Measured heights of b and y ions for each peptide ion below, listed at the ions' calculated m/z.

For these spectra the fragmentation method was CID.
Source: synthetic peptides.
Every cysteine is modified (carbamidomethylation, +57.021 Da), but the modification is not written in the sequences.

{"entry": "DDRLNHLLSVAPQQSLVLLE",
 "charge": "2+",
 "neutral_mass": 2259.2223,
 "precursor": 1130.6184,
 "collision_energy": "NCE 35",
 "Mz": [374.2286, 387.1623, 473.2970, 500.2463, 582.3120, 586.3810, 614.2892, 617.8306, 666.3569, 673.4131, 730.3862, 751.3482, 794.4155, 801.4716, 823.9774, 837.9315, 864.4323, 880.9989, 894.4736, 929.5302, 937.5410, 944.0078, 977.5163, 1000.5498, 1015.5915, 1026.5830, 1057.0918, 1064.5483, 1073.1050, 1097.6201, 1163.6167, 1196.6885, 1234.6538, 1283.7206, 1331.7067, 1396.8046, 1459.7653, 1509.8887, 1587.8237, 1646.9476, 1674.8558, 1760.9905, 1787.9398, 1874.0746, 1887.0083, 2000.0924],
 "height": [0.01, 0.01, 0.01, 0.01, 0.01, 0.01, 0.03, 0.01, 0.01, 0.01, 0.01, 0.06, 0.06, 0.02, 0.02, 0.13, 0.15, 0.08, 0.15, 0.01, 0.01, 0.85, 0.38, 0.93, 0.07, 0.31, 1.00, 0.07, 0.08, 0.27, 0.63, 0.01, 0.90, 0.05, 0.02, 0.03, 0.05, 0.01, 0.05, 0.02, 0.01, 0.01, 0.02, 0.01, 0.01, 0.01],
 "ann": ["y3", "b3", "y4", "b4", "b10^2+", "y5", "b5", "b11^2+", "b12^2+", "y6", "b13^2+", "b6", "b14^2+", "y7", "y15^2+", "b15^2+", "b7", "y16^2+", "b16^2+", "y8", "y17^2+", "b17^2+", "b8", "b18^2+", "y18^2+", "y9", "b19^2+", "b9", "y19^2+", "y10", "b10", "y11", "b11", "y12", "b12", "y13", "b13", "y14", "b14", "y15", "b15", "y16", "b16", "y17", "b17", "b18"]}

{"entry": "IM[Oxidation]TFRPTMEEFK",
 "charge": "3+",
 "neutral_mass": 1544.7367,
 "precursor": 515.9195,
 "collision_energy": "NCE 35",
 "Mz": [147.1128, 147.5943, 212.1155, 261.1267, 294.1812, 333.1756, 342.1571, 362.1744, 423.2238, 441.2073, 497.7461, 509.2428, 519.2579, 552.2664, 562.2674, 592.7921, 626.7887, 643.3159, 665.3439, 683.3069, 700.3229, 716.8336, 784.3546, 863.4444, 881.4073, 994.4849, 1123.5275, 1252.5701],
 "height": [0.01, 0.01, 0.01, 0.06, 0.13, 0.02, 0.01, 0.02, 0.02, 0.01, 0.03, 0.01, 0.01, 0.01, 0.02, 0.08, 0.16, 1.00, 0.01, 0.01, 0.01, 0.30, 0.01, 0.01, 0.02, 0.01, 0.01, 0.01],
 "ann": ["y1", "y2^2+", "y3^2+", "b2", "y2", "b5^2+", "y5^2+", "b3", "y3", "y7^2+", "b8^2+", "b4", "y8^2+", "y4", "b9^2+", "y9^2+", "b10^2+", "y10^2+", "b5", "y5", "b11^2+", "y11^2+", "y6", "b7", "y7", "b8", "b9", "b10"]}

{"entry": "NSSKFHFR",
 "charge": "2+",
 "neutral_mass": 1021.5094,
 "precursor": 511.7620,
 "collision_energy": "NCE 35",
 "Mz": [175.1190, 202.0822, 209.1082, 289.1143, 303.6610, 322.1874, 351.1719, 367.7085, 411.2245, 417.2092, 424.7061, 454.7405, 459.2463, 564.2776, 606.3147, 701.3365, 734.4097, 821.4417, 848.4050, 908.4737],
 "height": [0.16, 0.14, 0.02, 0.14, 0.02, 0.26, 0.03, 0.11, 0.68, 0.07, 0.10, 0.68, 0.55, 0.12, 1.00, 0.11, 0.31, 0.34, 0.12, 0.02],
 "ann": ["y1", "b2", "b4^2+", "b3", "y4^2+", "y2", "b6^2+", "y5^2+", "y6^2+", "b4", "b7^2+", "y7^2+", "y3", "b5", "y4", "b6", "y5", "y6", "b7", "y7"]}

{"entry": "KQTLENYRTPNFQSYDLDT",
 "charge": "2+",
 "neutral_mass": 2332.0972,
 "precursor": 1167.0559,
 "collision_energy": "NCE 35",
 "Mz": [348.1765, 358.2085, 463.2035, 471.2926, 600.3351, 616.3251, 626.2668, 673.3466, 713.2988, 714.3781, 746.8808, 810.9101, 841.3574, 854.4261, 867.3919, 877.4414, 935.9578, 988.4258, 988.4553, 993.4713, 1033.5425, 1038.9791, 1050.0133, 1102.4688, 1103.0084, 1107.5267, 1134.5902, 1199.5215, 1231.6429, 1300.5692, 1345.6859, 1456.6703, 1492.7543, 1619.7336, 1620.8129, 1707.8448, 1733.7766, 1862.8191, 1870.9082, 1975.9032, 1985.9352],
 "height": [0.01, 0.01, 0.01, 0.01, 0.03, 0.01, 0.01, 0.01, 0.01, 0.02, 0.02, 0.06, 0.01, 0.03, 0.01, 0.03, 0.11, 0.01, 0.01, 0.39, 0.11, 0.01, 0.15, 0.05, 0.05, 1.00, 0.13, 0.06, 0.01, 0.03, 0.06, 0.07, 0.09, 0.05, 0.10, 0.01, 0.08, 0.03, 0.01, 0.02, 0.01],
 "ann": ["y3", "b3", "y4", "b4", "b5", "b10^2+", "y5", "b11^2+", "y6", "b6", "b12^2+", "b13^2+", "y7", "b14^2+", "y14^2+", "b7", "b15^2+", "y8", "y16^2+", "b16^2+", "b8", "y17^2+", "b17^2+", "y9", "y18^2+", "b18^2+", "b9", "y10", "b10", "y11", "b11", "y12", "b12", "y13", "b13", "b14", "y14", "y15", "b15", "y16", "b16"]}

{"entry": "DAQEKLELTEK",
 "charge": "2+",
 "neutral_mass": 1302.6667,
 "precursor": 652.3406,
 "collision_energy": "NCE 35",
 "Mz": [187.0713, 276.1554, 315.1299, 343.1794, 377.2031, 407.7007, 430.7580, 444.1725, 464.2427, 490.2871, 495.2793, 559.3086, 572.2675, 579.2878, 594.8271, 619.3297, 685.3515, 732.4138, 814.3941, 860.5088, 927.4782, 989.5513, 1028.5259, 1117.6100, 1157.5685],
 "height": [0.01, 0.04, 0.05, 0.01, 0.12, 0.01, 0.01, 0.11, 0.01, 0.20, 0.01, 0.12, 0.03, 0.01, 1.00, 0.17, 0.10, 0.38, 0.16, 0.33, 0.12, 0.28, 0.08, 0.03, 0.07],
 "ann": ["b2", "y2", "b3", "b6^2+", "y3", "b7^2+", "y7^2+", "b4", "b8^2+", "y4", "y8^2+", "y9^2+", "b5", "b10^2+", "y10^2+", "y5", "b6", "y6", "b7", "y7", "b8", "y8", "b9", "y9", "b10"]}

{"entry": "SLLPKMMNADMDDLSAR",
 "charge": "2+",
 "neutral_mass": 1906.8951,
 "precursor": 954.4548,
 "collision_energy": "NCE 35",
 "Mz": [314.2074, 333.1881, 411.2602, 446.2722, 458.2432, 461.7004, 497.2189, 539.3552, 551.2752, 554.2404, 561.2991, 619.7606, 670.3956, 674.3089, 676.3260, 685.2809, 731.8224, 749.3284, 788.3644, 797.8547, 801.4362, 807.3665, 831.8804, 854.3968, 867.3990, 910.9388, 915.4791, 922.3935, 986.5162, 993.4306, 1101.5431, 1107.4735, 1232.5836, 1238.5140, 1347.6106, 1369.5544, 1462.6375, 1497.6494, 1575.7216, 1594.7023, 1733.7906],
 "height": [0.01, 0.01, 0.01, 0.09, 0.01, 0.01, 0.01, 0.01, 0.01, 0.01, 0.07, 0.01, 0.05, 0.01, 0.03, 0.01, 0.01, 0.03, 0.05, 1.00, 0.03, 0.12, 0.01, 0.18, 0.01, 0.02, 0.02, 0.13, 0.01, 0.06, 0.04, 0.12, 0.01, 0.16, 0.04, 0.17, 0.05, 0.02, 0.01, 0.10, 0.01],
 "ann": ["b3", "y3", "b4", "y4", "b8^2+", "y8^2+", "y9^2+", "b5", "b10^2+", "y10^2+", "y5", "y11^2+", "b6", "b12^2+", "y6", "y12^2+", "b13^2+", "y13^2+", "b14^2+", "y14^2+", "b7", "y7", "b15^2+", "y15^2+", "b16^2+", "y16^2+", "b8", "y8", "b9", "y9", "b10", "y10", "b11", "y11", "b12", "y12", "b13", "y13", "b14", "y14", "b16"]}

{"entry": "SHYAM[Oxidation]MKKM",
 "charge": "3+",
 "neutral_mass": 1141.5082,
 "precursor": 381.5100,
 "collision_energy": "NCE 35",
 "Mz": [113.0527, 150.0583, 203.6278, 225.0982, 230.1030, 269.1480, 278.1533, 303.6207, 342.6657, 369.1409, 378.1843, 388.1616, 406.2483, 433.1884, 459.7159, 497.2359, 528.2454, 537.2888, 606.2341, 684.3242, 737.2745, 755.3613, 865.3695, 918.4246],
 "height": [0.01, 0.06, 0.01, 0.36, 0.01, 0.01, 0.04, 0.06, 0.04, 0.39, 0.01, 0.04, 0.03, 0.02, 1.00, 0.28, 0.04, 0.03, 0.01, 0.01, 0.01, 0.01, 0.02, 0.01],
 "ann": ["b2^2+", "y1", "y3^2+", "b2", "b4^2+", "y4^2+", "y2", "b5^2+", "y5^2+", "b6^2+", "y6^2+", "b3", "y3", "b7^2+", "y7^2+", "b8^2+", "y8^2+", "y4", "b5", "y5", "b6", "y6", "b7", "y7"]}

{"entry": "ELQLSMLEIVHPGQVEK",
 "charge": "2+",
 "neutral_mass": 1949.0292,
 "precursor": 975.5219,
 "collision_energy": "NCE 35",
 "Mz": [371.1925, 375.2238, 447.2456, 484.2766, 503.2824, 560.3038, 568.3090, 571.3086, 624.8510, 647.3472, 657.3566, 690.3712, 702.3491, 724.3843, 733.8872, 788.4136, 790.4293, 794.4155, 815.4332, 837.9478, 854.4586, 893.4839, 902.4691, 911.0005, 944.4758, 1006.5680, 1057.5598, 1135.6106, 1156.6282, 1248.6947, 1293.6871, 1379.7351, 1390.7399, 1447.7614, 1466.7672, 1575.8199, 1579.8512, 1674.8883, 1707.9098, 1803.9309, 1820.9939],
 "height": [0.04, 0.03, 0.01, 0.02, 0.02, 0.11, 0.01, 0.05, 0.01, 0.01, 1.00, 0.02, 0.07, 0.01, 0.06, 0.05, 0.12, 0.66, 0.11, 0.02, 0.10, 0.49, 0.13, 0.08, 0.20, 0.38, 0.19, 0.43, 0.21, 0.36, 0.51, 0.22, 0.01, 0.02, 0.33, 0.04, 0.08, 0.05, 0.01, 0.05, 0.01],
 "ann": ["b3", "y3", "y8^2+", "b4", "y4", "y5", "y10^2+", "b5", "y11^2+", "b11^2+", "y6", "y12^2+", "b6", "b13^2+", "y13^2+", "b14^2+", "y14^2+", "y7", "b7", "b15^2+", "y15^2+", "y8", "b16^2+", "y16^2+", "b8", "y9", "b9", "y10", "b10", "y11", "b11", "y12", "b12", "b13", "y13", "b14", "y14", "b15", "y15", "b16", "y16"]}

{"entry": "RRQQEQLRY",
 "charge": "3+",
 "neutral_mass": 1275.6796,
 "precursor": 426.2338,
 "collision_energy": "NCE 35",
 "Mz": [157.1084, 182.0812, 221.1377, 226.1368, 285.1670, 313.2095, 338.1823, 349.6883, 354.6874, 413.7176, 441.2681, 451.2664, 470.2596, 548.3101, 560.7965, 569.3267, 579.3250, 698.3693, 708.3675, 836.4261, 964.4847],
 "height": [0.18, 0.68, 0.20, 0.32, 0.28, 0.20, 0.69, 0.83, 0.03, 0.87, 0.26, 0.63, 0.67, 0.23, 0.21, 0.01, 1.00, 0.02, 0.25, 0.07, 0.10],
 "ann": ["b2^2+", "y1", "b3^2+", "y3^2+", "b4^2+", "b2", "y2", "b5^2+", "y5^2+", "b6^2+", "b3", "y3", "b7^2+", "b8^2+", "y8^2+", "b4", "y4", "b5", "y5", "y6", "y7"]}

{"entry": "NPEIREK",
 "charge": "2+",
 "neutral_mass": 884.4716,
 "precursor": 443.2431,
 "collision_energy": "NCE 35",
 "Mz": [147.1128, 212.1030, 273.1739, 276.1554, 305.6690, 337.6952, 341.1456, 370.1903, 386.2216, 432.2565, 454.2296, 545.3406, 610.3307, 674.3832, 739.3734, 771.4359],
 "height": [0.02, 0.06, 0.01, 0.01, 0.01, 0.12, 0.08, 0.06, 1.00, 0.06, 0.01, 0.20, 0.02, 0.12, 0.08, 0.09],
 "ann": ["y1", "b2", "y4^2+", "y2", "b5^2+", "y5^2+", "b3", "b6^2+", "y6^2+", "y3", "b4", "y4", "b5", "y5", "b6", "y6"]}

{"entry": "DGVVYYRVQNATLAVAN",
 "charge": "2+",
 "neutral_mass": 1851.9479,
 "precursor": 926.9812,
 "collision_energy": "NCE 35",
 "Mz": [272.1241, 303.1663, 371.1925, 374.2034, 487.2875, 534.2559, 588.3351, 597.7988, 633.3173, 659.3723, 660.3569, 683.8411, 697.3192, 740.3832, 741.8886, 773.4152, 775.9017, 791.4229, 825.4359, 853.4203, 860.9545, 869.4678, 901.4738, 952.4887, 1000.5422, 1080.5472, 1156.6433, 1194.5902, 1265.6273, 1319.7067, 1366.6750, 1479.7590, 1482.7699, 1550.7961, 1581.8384, 1649.8646, 1720.9017],
 "height": [0.01, 0.02, 0.01, 0.03, 0.02, 0.01, 0.04, 0.01, 0.01, 0.02, 0.01, 0.04, 0.02, 0.08, 0.02, 0.03, 1.00, 0.01, 0.80, 0.07, 0.53, 0.01, 0.03, 0.06, 0.02, 0.10, 0.02, 0.07, 0.12, 0.02, 0.07, 0.13, 0.02, 0.11, 0.01, 0.02, 0.01],
 "ann": ["b3", "y3", "b4", "y4", "y5", "b5", "y6", "b10^2+", "b11^2+", "y7", "y12^2+", "b12^2+", "b6", "b13^2+", "y13^2+", "y8", "b14^2+", "y14^2+", "b15^2+", "b7", "b16^2+", "y16^2+", "y9", "b8", "y10", "b9", "y11", "b10", "b11", "y12", "b12", "b13", "y13", "b14", "y14", "b15", "b16"]}

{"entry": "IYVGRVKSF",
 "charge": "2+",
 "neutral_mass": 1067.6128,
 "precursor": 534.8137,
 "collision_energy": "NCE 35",
 "Mz": [166.0863, 253.1183, 277.1547, 295.1765, 347.2057, 376.2231, 381.2133, 396.7400, 408.7581, 433.2445, 452.2742, 478.2716, 480.2816, 589.3456, 636.3828, 688.4141, 693.4042, 792.4727, 816.5090, 903.5411, 955.5359],
 "height": [0.05, 0.19, 0.40, 0.01, 0.01, 0.04, 0.05, 0.38, 0.08, 0.01, 0.36, 0.38, 0.03, 0.04, 0.02, 0.07, 0.41, 1.00, 0.42, 0.02, 0.09],
 "ann": ["y1", "y2", "b2", "b5^2+", "y6^2+", "b3", "y3", "y7^2+", "b7^2+", "b4", "b8^2+", "y8^2+", "y4", "b5", "y5", "b6", "y6", "y7", "b7", "b8", "y8"]}

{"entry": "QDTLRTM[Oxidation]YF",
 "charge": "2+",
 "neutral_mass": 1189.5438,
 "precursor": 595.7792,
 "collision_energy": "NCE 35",
 "Mz": [166.0863, 244.0928, 329.1496, 345.1405, 358.1903, 367.1705, 423.7126, 431.7080, 458.2245, 474.2364, 476.1850, 513.2397, 577.2327, 614.3256, 715.3734, 733.3338, 846.4178, 862.4088, 947.4655, 1025.4720, 1062.4924],
 "height": [0.01, 0.07, 0.47, 0.02, 0.01, 0.01, 0.02, 0.06, 0.04, 0.03, 0.06, 1.00, 0.36, 0.10, 0.03, 0.23, 0.26, 0.26, 0.18, 0.05, 0.02],
 "ann": ["y1", "b2", "y2", "b3", "b6^2+", "y5^2+", "y6^2+", "b7^2+", "b4", "y7^2+", "y3", "b8^2+", "y4", "b5", "b6", "y5", "y6", "b7", "y7", "b8", "y8"]}